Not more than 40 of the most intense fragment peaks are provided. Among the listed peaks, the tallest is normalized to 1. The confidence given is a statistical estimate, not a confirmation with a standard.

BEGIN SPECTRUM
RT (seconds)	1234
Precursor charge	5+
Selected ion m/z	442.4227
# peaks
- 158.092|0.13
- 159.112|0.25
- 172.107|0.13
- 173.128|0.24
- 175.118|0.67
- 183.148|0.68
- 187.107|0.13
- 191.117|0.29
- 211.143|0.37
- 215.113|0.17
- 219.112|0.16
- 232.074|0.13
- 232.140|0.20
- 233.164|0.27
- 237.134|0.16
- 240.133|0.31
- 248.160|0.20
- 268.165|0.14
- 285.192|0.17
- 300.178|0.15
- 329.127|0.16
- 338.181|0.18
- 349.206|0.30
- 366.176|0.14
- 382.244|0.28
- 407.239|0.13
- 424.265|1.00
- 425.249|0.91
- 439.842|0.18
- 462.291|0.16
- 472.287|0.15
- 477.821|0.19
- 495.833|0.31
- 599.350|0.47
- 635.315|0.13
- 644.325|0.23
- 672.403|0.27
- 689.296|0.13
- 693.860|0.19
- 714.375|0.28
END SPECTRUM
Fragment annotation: 240.133 is b3-H2O, 248.160 is y2, 300.178 is y5 2+, 349.206 is y3, 366.176 is int VHE, 462.291 is y4, 599.350 is y5, 635.315 is y11-H2O 2+, 644.325 is y11 2+, 693.860 is y12 2+, 714.375 is y6
Hits:
#1 GSLFAC[+57.0215]SVVHEGLHN[+0.9840]HLTTK: 0.90
Modifications: carbamidomethylation on C6 and deamidation on N15; Mass error: -1.0 ppm; Cleavages seen: 7 of 19; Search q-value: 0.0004; Observed mass: 2207.077 Da

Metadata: Sampled organism(s): Mus musculus. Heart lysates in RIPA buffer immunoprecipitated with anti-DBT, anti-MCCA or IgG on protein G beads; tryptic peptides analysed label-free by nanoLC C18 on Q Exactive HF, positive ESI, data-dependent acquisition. Experimental condition: genotype: wild type; treatment: IgG control pull-down. Digestion: trypsin. Fragmentation = HCD.